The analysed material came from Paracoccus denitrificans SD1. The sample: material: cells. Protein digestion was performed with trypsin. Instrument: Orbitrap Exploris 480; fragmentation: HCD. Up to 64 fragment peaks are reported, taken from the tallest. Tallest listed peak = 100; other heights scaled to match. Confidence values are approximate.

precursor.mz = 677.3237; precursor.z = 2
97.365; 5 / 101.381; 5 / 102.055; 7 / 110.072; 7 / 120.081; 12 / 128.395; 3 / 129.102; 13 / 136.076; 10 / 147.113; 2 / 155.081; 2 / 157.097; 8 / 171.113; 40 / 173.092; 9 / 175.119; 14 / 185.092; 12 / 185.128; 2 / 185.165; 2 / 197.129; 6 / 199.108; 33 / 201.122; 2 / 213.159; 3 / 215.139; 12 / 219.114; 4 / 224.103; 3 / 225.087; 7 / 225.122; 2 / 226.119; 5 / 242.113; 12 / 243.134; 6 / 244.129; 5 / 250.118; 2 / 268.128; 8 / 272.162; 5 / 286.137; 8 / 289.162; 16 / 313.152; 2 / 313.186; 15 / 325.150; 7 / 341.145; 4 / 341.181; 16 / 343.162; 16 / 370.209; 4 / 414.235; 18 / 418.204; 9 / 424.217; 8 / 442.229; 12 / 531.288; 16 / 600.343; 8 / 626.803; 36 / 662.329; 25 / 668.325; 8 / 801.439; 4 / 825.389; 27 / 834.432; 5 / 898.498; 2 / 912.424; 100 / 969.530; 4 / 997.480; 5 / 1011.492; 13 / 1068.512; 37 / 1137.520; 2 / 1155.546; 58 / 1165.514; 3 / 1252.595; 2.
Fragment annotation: 175.119 [y1], 289.162 [y2], 418.204 [y3], 531.288 [y4], 662.329 [y5], 825.389 [y6], 912.424 [y7], 1011.492 [y8], 1068.512 [y9], 1155.546 [y10], 1252.595 [y11], 626.803 [y11^2], 199.108 [b2], 286.137 [b3], 343.162 [b4], 442.229 [b5], 268.128 [b3-18], 325.150 [b4-18], 424.217 [b5-18], 171.113 [a2], 414.235 [a5], 668.325 [precursor-18^2], 129.102 [int(GV-28)], 157.097 [int(GV)], 185.092 [int(PS)], 215.139 [int(LE-28)], 224.103 [int(PSG-18)], 225.122 [int(LE-18)], 226.119 [int(SGV-18)], 242.113 [int(PSG)], 243.134 [int(LE)], 244.129 [int(SGV)], 341.181 [int(PSGV)], 102.055 [E immonium], 136.076 [Y immonium]
Proposed sequence: TPSGVSYMLENR
Posterior probability: 0.99
Other possibilities: none found
Modifications: none | Chemical formula: C57H92N16O20S | Calculated mass: 1352.6395 Da | Error: -4.9 ppm | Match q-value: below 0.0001 | Organism: Paracoccus denitrificans | Order not fixed by the main ion series: none